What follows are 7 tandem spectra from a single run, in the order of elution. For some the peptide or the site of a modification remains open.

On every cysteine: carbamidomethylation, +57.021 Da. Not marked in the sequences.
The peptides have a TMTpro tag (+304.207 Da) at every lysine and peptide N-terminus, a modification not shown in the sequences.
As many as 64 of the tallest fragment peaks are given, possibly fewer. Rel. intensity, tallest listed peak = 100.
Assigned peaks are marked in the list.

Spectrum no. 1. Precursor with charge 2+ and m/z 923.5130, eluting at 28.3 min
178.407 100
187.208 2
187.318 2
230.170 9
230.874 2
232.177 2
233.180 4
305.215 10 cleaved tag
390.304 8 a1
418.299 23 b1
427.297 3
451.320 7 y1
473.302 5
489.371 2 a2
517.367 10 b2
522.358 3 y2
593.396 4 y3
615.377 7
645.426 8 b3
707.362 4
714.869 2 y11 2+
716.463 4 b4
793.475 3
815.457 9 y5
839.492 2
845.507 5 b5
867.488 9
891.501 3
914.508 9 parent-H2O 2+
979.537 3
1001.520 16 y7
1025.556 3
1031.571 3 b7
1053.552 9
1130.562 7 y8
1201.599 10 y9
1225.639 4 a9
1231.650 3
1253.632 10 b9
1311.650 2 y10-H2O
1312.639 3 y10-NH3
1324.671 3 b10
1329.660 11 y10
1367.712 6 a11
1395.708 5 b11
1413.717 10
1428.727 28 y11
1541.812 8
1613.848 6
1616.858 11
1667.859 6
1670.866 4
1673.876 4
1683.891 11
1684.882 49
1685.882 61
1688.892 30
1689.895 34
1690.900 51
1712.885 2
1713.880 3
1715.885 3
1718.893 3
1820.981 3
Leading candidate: IVQAEGEAEAAK and a sodium ion in place of a proton (+21.982 Da), position not fixed by the fragments
Chance of being right: 0.90
Organism: Homo sapiens

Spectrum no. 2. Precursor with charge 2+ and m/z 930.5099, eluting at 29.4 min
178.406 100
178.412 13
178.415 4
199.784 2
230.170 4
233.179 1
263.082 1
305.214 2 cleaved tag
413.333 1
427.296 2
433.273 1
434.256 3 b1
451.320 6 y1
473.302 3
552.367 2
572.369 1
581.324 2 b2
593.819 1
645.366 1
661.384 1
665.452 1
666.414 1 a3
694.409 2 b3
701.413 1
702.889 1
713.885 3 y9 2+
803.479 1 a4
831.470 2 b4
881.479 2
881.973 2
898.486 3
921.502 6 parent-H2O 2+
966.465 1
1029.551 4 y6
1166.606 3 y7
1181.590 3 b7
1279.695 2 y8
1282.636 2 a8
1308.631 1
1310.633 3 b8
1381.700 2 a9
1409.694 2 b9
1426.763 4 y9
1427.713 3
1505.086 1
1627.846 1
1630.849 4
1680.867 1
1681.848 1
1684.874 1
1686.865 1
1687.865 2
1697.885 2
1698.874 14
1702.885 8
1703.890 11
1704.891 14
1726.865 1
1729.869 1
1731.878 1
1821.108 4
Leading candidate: EFLHAQEEVK, carrying a sodium ion in place of a proton (+21.982 Da) at an undetermined site
Chance of being right: 0.90
Organism: Homo sapiens

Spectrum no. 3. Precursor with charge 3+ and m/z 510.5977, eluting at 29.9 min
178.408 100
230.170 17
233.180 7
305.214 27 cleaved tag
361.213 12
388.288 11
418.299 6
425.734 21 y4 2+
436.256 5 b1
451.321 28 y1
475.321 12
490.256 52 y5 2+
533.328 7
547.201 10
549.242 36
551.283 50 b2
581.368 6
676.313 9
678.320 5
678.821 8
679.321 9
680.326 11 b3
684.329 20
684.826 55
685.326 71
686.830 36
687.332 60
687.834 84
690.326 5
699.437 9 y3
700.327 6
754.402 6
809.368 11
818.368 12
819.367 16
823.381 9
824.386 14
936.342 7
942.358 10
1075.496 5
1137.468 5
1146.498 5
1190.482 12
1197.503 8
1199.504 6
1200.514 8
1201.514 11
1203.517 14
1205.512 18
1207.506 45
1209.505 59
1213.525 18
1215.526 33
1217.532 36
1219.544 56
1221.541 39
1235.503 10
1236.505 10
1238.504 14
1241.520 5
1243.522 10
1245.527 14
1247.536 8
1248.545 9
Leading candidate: MDEEFTK with a sodium ion in place of a proton (+21.982 Da); the site is not settled
Chance of being right: 0.40
Lower-ranked matches: another sequence or form (confidence 0.60)

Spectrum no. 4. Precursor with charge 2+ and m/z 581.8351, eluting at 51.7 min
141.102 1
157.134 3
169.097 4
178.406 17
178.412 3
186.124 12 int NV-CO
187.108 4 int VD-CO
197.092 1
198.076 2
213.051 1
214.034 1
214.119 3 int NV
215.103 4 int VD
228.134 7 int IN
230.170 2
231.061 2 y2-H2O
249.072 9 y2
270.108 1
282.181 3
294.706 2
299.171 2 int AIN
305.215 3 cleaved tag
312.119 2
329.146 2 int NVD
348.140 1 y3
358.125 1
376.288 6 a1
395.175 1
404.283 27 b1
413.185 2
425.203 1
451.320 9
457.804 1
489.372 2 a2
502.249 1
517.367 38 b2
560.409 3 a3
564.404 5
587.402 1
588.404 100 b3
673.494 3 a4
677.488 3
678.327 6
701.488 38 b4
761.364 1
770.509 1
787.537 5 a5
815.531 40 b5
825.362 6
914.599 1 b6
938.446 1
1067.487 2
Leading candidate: VIAINVDD
Chance of being right: 0.99
Bonds covered: 6 of 7
Organism: Homo sapiens

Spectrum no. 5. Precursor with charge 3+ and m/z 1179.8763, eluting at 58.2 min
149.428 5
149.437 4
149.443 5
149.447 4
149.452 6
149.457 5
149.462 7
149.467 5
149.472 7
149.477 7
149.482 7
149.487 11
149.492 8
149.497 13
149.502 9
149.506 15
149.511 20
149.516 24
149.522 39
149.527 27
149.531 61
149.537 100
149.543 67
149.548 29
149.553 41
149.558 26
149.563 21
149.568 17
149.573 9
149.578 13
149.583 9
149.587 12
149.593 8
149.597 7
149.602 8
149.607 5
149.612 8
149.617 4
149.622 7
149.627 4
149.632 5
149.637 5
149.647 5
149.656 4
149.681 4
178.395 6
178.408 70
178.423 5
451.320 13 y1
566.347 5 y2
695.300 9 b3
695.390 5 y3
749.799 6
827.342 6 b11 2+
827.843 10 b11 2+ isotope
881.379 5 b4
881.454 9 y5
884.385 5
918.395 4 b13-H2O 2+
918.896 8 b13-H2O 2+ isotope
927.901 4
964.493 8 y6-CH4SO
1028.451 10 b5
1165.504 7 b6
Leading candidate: CDDWFHGDCVGLSLSQAQQM[+15.9949]GEEDK picked at isotope +1
Chance of being right: 0.90
Bonds covered: 9 of 24
Organism: Homo sapiens

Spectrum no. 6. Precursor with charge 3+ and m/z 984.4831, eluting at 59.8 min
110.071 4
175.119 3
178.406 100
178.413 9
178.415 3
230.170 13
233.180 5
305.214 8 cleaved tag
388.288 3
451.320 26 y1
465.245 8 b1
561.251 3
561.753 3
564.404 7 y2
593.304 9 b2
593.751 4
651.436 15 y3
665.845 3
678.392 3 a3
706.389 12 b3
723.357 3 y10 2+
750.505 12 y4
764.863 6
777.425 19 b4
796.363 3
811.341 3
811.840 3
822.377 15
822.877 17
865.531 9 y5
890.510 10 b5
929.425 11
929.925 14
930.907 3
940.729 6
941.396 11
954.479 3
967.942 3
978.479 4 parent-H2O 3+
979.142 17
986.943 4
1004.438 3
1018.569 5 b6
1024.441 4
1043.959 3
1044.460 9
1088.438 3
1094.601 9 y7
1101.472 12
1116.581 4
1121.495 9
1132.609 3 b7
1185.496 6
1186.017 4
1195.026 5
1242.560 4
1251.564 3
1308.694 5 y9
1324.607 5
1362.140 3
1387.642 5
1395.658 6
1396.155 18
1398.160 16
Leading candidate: CQLALQNVCDDVDNDDVSLK, carrying a sodium ion in place of a proton (+21.982 Da) at an undetermined site
Chance of being right: 0.90
Organism: Homo sapiens

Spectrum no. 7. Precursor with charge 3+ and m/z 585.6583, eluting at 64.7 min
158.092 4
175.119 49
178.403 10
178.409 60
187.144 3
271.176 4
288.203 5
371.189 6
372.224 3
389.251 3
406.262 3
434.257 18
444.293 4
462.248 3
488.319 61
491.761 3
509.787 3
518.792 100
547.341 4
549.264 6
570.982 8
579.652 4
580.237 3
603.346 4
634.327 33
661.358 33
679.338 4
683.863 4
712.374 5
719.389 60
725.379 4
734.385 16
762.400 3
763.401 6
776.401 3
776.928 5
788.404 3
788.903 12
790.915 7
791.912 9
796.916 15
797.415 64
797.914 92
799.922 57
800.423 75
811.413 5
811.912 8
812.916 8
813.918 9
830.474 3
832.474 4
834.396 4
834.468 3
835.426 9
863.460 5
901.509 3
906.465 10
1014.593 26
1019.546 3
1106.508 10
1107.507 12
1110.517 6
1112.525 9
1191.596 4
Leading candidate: not identified

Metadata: Organism(s): Homo sapiens. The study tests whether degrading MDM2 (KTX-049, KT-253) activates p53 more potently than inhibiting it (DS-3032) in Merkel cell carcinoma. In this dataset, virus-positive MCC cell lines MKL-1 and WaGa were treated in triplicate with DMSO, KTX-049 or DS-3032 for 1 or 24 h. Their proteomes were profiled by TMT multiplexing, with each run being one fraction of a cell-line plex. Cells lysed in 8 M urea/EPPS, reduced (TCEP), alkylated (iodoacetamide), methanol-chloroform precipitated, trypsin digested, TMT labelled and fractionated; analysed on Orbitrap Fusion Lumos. Digested with trypsin. Spectra from Orbitrap Fusion Lumos, fragmentation method HCD.